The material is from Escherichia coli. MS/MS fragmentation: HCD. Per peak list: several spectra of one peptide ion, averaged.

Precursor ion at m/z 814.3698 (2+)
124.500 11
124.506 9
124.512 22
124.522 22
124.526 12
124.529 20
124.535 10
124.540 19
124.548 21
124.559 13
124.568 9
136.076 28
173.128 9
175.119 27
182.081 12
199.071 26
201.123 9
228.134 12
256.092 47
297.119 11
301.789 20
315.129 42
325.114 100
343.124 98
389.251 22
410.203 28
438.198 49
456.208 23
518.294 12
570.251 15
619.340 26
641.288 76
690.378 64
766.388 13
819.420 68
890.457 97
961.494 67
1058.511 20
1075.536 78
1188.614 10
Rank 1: TNGS[Phospho]LNAAEATETLR - moderate; T[Phospho]NGSLNAAEATETLR - very weak
Localization is not certain.
Protein: Penicillin-binding protein activator LpoB (lpoB, P0AB38) | Taxon: Escherichia coli
Assignments, taking the likeliest candidate: 890.457 -> y_8, 1075.536 -> y_10, 819.420 -> y_7, 961.494 -> y_9, 690.378 -> y_6, 256.092 -> b_3-17, 175.119 -> y_1, 619.340 -> y_5, 199.071 -> b_2-17, 389.251 -> y_3, 1058.511 -> y_10-17, 518.294 -> y_4, 228.134 -> internal-LN, 1188.614 -> y_11